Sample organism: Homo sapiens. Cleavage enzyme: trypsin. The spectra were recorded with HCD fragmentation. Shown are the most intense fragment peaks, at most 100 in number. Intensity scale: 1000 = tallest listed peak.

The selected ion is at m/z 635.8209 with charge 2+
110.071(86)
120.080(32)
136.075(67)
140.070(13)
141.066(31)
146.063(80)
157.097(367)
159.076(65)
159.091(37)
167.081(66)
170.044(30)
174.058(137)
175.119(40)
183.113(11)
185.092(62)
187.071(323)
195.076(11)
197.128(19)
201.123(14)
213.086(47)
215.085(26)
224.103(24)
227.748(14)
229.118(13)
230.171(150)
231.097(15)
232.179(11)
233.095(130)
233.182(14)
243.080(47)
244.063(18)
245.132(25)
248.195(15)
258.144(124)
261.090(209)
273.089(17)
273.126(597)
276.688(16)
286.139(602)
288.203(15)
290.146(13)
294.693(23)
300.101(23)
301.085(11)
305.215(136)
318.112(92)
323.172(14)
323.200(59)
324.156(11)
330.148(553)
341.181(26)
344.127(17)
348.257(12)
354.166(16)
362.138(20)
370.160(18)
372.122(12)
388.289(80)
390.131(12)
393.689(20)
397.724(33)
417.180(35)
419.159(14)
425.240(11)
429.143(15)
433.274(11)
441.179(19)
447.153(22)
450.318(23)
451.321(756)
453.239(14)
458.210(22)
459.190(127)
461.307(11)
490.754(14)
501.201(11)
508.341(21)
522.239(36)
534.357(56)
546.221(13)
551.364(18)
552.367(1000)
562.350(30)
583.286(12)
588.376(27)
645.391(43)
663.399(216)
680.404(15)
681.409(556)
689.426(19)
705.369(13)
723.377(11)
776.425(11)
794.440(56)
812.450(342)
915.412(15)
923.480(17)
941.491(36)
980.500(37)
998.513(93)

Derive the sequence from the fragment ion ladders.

At charge 2+, a precursor m/z of 635.8209 gives a neutral mass of 1269.627 Da.

From the C-terminus, the y series, with water plus one proton (19.018) as its origin:
y1 451.321: +432.303 = K(+304.21)
y2 552.367: +101.046 = T
y3 681.409: +129.042 = E
y4 812.450: +131.041 = M
y5 941.491: +129.041 = E
y6 998.513: +57.022 = G
Delta mass, final y ion to intact peptide (MH+): 272.12 = a gap of unknown composition

b ions: N-terminus first, starting mass one proton (1.007):
b1 174.058: +173.051 = M with the terminal +42.01
b2 273.126: +99.068 = V
b3 330.148: +57.022 = G
b4 459.190: +129.042 = E

The matching peptide is [+42.0106]-MVGEMETK[+304.2071]; 1269.627 Da is its calculated mass.

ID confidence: 99%
Assignments: 146.063 -> a1 | 157.097 -> internal VG | 159.076 -> internal GE-28 | 174.058 -> b1 | 187.071 -> internal GE | 213.086 -> internal ET-18 | 231.097 -> internal ET | 233.095 -> internal EM-28 | 243.080 -> internal EM-18 | 245.132 -> a2 | 261.090 -> internal EM | 273.126 -> b2 | 286.139 -> internal VGE | 300.101 -> internal GEM-18 | 305.215 -> whole tag | 318.112 -> internal GEM | 330.148 -> b3 | 344.127 -> internal MET-18 | 362.138 -> internal MET | 372.122 -> internal EME-18 | 390.131 -> internal EME | 397.724 -> y4-18(2+) | 417.180 -> internal VGEM | 441.179 -> b4-18 | 447.153 -> internal GEME | 451.321 -> y1 | 459.190 -> b4 | 490.754 -> y6-18(2+) | 534.357 -> y2-18 | 552.367 -> y2 | 663.399 -> y3-18 | 681.409 -> y3 | 794.440 -> y4-18 | 812.450 -> y4 | 923.480 -> y5-18 | 941.491 -> y5 | 980.500 -> y6-18 | 998.513 -> y6